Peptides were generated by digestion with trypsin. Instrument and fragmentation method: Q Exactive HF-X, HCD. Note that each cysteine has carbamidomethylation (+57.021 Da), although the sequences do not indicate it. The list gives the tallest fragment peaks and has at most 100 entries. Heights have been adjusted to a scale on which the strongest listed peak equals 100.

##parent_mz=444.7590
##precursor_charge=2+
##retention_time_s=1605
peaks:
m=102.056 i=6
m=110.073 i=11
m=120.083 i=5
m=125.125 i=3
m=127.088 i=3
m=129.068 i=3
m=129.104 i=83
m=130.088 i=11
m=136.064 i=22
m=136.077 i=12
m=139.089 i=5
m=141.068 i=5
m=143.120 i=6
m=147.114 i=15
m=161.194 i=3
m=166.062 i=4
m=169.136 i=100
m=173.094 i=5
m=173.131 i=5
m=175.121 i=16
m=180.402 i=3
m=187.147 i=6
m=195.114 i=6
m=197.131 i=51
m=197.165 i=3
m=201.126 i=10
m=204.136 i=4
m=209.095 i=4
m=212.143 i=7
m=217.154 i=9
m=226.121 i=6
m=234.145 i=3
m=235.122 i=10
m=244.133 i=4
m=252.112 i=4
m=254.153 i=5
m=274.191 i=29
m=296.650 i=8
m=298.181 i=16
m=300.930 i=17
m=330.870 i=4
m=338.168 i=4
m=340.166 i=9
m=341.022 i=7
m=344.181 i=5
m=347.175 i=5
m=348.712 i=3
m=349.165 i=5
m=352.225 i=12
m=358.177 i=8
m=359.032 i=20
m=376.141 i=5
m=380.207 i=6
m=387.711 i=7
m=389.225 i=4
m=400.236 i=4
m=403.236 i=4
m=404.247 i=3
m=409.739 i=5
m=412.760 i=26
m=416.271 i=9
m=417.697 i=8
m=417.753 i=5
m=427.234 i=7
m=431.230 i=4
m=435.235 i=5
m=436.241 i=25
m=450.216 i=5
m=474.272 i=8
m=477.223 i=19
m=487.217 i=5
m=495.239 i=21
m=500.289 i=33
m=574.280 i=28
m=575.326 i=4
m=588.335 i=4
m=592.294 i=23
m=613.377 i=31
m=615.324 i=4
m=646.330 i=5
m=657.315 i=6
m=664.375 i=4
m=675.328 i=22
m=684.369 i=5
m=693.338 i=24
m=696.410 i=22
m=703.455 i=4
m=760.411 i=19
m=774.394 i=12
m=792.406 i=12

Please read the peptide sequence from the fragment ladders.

The precursor's neutral mass is 887.503 Da, given m/z 444.7590 and charge 2+.

From the C-terminus, the y series, with water plus one proton (19.018) as its origin:
y1 175.121: +156.103 = R
y2 274.191: +99.070 = V
y3 403.236: +129.045 = E
y4 500.289: +97.053 = P
y5 613.377: +113.088 = L/I
y6 760.411: +147.034 = M(+15.99)
Remainder from the last y ion to MH+: 128.10 = K

b-ion ladder, read starting at the N-terminus, from a single proton (1.007):
b? 389.225: +388.218 = residues not identified by this step
b? 615.324: +226.099 = a gap that could be E + P
End of the b ladder to MH+ - H2O: 255.18 = a gap that could be R + V

The peptide matched here is KM(+15.99)LPEVR; its mass is calculated as 887.490 Da. The steps do not tell L from I, so the letters chosen there are not shown by the ladders.

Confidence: 99%
Assigned peaks:
175.12  y1
274.19  y2
403.24  y3
500.29  y4
613.38  y5
760.41  y6
389.23  b3
615.32  b5
696.41  y6-CH4SO
212.14  b2-CH4SO
412.76  precursor-CH4SO 2+
436.24  precursor-NH3 2+
102.06  immonium E